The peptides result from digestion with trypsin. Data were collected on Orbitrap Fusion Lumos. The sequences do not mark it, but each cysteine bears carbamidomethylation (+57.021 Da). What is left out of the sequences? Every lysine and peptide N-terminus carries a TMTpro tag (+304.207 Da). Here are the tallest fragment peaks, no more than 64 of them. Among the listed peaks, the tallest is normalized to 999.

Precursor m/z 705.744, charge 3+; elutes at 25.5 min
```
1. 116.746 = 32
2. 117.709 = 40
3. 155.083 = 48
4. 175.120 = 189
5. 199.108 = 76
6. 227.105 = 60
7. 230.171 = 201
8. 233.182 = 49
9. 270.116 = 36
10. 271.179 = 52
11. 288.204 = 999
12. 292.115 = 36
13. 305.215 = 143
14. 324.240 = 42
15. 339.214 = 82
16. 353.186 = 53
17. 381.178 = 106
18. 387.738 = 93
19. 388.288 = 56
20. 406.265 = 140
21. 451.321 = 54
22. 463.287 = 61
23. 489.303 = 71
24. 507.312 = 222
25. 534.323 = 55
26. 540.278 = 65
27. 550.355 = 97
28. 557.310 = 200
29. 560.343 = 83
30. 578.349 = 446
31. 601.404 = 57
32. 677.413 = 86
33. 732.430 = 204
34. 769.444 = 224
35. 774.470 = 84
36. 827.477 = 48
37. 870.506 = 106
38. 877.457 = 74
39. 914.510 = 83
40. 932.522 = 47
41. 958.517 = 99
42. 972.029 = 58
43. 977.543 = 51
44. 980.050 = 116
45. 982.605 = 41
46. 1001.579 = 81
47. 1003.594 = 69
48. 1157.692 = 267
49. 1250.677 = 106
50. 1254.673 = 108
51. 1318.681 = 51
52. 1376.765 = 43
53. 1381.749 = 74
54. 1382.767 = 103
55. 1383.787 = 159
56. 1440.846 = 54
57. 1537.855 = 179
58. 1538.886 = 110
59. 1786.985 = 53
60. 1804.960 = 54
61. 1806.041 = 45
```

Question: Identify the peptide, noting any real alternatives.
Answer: TTAPGPEPAKPGDLR
Match confidence: 99%

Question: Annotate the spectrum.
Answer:
m/z 175.12: y(1)
m/z 288.20: y(2)
m/z 557.31: y(5)
m/z 1157.69: y(8)
m/z 1383.79: y(10)
m/z 1537.86: y(12)
m/z 769.44: y(12)++
m/z 406.27: b(1)
m/z 507.31: b(2)
m/z 578.35: b(3)
m/z 732.43: b(5)
m/z 958.52: b(7)
m/z 914.51: b(13)++
m/z 271.18: y(2)-NH3
m/z 540.28: y(5)-NH3
m/z 489.30: b(2)-H2O
m/z 560.34: b(3)-H2O
m/z 550.36: a(3)
m/z 155.08: internal-PG
m/z 199.11: internal-PE-CO
m/z 227.11: internal-PE
m/z 381.18: internal-PGPE
m/z 601.40: internal-PAK
m/z 870.51: internal-PAKPGD
m/z 305.22: whole tag

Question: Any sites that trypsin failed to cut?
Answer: None were missed.

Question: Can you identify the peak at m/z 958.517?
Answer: m/z 958.517 is b(7): the first 7 residues (TTAPGPE), charge 1+.

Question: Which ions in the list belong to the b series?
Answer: b1, b2, b3, b5, b7 and b13.